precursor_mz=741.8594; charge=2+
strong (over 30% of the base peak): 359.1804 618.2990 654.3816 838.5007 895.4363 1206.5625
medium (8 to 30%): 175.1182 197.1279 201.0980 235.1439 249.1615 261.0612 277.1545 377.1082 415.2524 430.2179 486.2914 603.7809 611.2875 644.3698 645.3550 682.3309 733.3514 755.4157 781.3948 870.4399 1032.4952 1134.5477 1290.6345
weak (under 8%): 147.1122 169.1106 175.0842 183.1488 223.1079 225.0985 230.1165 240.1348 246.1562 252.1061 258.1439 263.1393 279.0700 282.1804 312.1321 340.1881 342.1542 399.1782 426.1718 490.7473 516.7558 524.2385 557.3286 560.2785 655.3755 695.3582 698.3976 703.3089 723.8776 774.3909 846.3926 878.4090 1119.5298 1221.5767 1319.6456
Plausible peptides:
1. YISSHNVAYW(ox)AR [fair, 75%]
Precursor neutral mass: 1481.704 Da
Ion assignments: 895.44 = y7; 1206.56 = y10; 682.33 = y5; 249.16 = a2; 1032.50 = y8; 175.12 = y1; 781.39 = y6; 603.78 = y10 2+; 611.29 = y4; 430.22 = y3-H2O; 733.35 = prec-NH3 2+; 277.15 = b2; 1119.53 = y9; 560.28 = y9 2+; 878.41 = y7-NH3; 246.16 = y2; 1319.65 = y11; 516.76 = y8 2+; 312.13 = int. SSH; 426.17 = int. SSHN

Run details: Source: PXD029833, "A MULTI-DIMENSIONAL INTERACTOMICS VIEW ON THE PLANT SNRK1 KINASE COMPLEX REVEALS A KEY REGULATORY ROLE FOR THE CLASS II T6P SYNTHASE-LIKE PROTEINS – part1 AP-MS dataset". Species of origin: Arabidopsis thaliana. Digestion of the proteins employed trypsin.